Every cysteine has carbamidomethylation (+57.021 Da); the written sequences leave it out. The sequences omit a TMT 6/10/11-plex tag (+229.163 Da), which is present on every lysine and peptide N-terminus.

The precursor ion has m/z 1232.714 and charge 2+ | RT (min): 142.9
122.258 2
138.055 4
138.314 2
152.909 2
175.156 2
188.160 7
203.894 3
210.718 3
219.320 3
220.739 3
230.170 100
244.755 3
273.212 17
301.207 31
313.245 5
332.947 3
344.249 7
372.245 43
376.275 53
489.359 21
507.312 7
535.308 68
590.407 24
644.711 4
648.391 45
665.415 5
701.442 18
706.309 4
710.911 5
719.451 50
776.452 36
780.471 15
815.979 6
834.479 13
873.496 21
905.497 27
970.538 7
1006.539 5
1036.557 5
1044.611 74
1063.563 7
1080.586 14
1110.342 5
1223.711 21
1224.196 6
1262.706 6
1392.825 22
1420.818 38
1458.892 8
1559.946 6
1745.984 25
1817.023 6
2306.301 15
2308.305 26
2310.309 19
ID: AAYLQETGKPLDETLK (prob. 99%)
Mods: only the fixed ones | Monoisotopic mass: 2463.4193 Da | Explained intensity: 85% | Bonds covered: 14 of 15 | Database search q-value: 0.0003 | Protein match: Annexin A1 (ANXA1, P04083) | Protein's organism: Homo sapiens | Stretches of unproven order: P10-L11
Labelled peaks: 230.170 -> tag ion | 273.212 -> a1 | 301.207 -> b1 | 344.249 -> a2 | 372.245 -> b2 | 376.275 -> y1 | 489.359 -> y2 | 507.312 -> a3 | 535.308 -> b3 | 590.407 -> y3 | 648.391 -> b4 | 701.442 -> y8^2+ | 710.911 -> b9^2+ | 719.451 -> y4 | 776.452 -> b5 | 780.471 -> y10^2+ | 815.979 -> b11^2+ | 834.479 -> y5 | 873.496 -> b12^2+ | 905.497 -> b6 | 1006.539 -> b7 | 1036.557 -> b15-NH3^2+ | 1044.611 -> y7 | 1063.563 -> b8 | 1223.711 -> prec-H2O^2+ | 1224.196 -> prec-NH3^2+ | 1392.825 -> a9 | 1420.818 -> b9 | 1458.892 -> y9 | 1559.946 -> y10 | 1745.984 -> b12 | 1817.023 -> y12

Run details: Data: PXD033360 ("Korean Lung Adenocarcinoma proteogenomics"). Source organism: Homo sapiens. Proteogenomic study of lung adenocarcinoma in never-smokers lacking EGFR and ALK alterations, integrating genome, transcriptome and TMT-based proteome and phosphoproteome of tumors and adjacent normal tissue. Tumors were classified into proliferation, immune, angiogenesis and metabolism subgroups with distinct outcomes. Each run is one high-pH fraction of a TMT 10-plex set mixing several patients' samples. Experimental condition: material: lung tissue; clinical group: never-smoker lung adenocarcinoma without EGFR or ALK alteration; extract: tryptic peptides, high-pH reversed-phase fraction, global proteome; fraction: 20. Proteolytic enzyme: trypsin. Tandem mass spectra were obtained on Q Exactive by means of HCD fragmentation.